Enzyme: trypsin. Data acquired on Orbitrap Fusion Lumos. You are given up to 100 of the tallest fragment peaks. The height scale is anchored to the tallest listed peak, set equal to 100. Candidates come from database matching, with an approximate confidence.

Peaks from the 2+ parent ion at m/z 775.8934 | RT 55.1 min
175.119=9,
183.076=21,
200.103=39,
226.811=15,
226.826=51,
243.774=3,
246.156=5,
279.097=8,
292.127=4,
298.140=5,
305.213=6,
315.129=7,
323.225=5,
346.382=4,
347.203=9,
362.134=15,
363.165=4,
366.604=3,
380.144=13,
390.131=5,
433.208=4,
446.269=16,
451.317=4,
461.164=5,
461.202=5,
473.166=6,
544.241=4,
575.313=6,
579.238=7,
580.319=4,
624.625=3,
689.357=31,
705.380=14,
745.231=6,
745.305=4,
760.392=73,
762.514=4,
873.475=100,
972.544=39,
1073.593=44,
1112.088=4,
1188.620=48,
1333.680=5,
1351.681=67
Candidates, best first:
1) AQYDTVLANEVTAR, 99%
PTMs: none
Precursor mass error: -0.9 ppm
Share of listed intensity explained: 78%
Bonds covered: 12 of 13
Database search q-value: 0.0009
Observed mass: 1549.772 Da
Identified fragments: 175.119 = y1 | 183.076 = b2-NH3 | 200.103 = b2 | 246.156 = y2 | 279.097 = int. YD | 292.127 = int. QY | 315.129 = int. ANE | 347.203 = y3 | 362.134 = int. YDT-H2O | 363.165 = b3 | 380.144 = int. YDT | 446.269 = y4 | 461.164 = b4-NH3 | 575.313 = y5 | 579.238 = b5 | 689.357 = y6 | 760.392 = y7 | 873.475 = y8 | 972.544 = y9 | 1073.593 = y10 | 1188.620 = y11 | 1333.680 = y12-H2O | 1351.681 = y12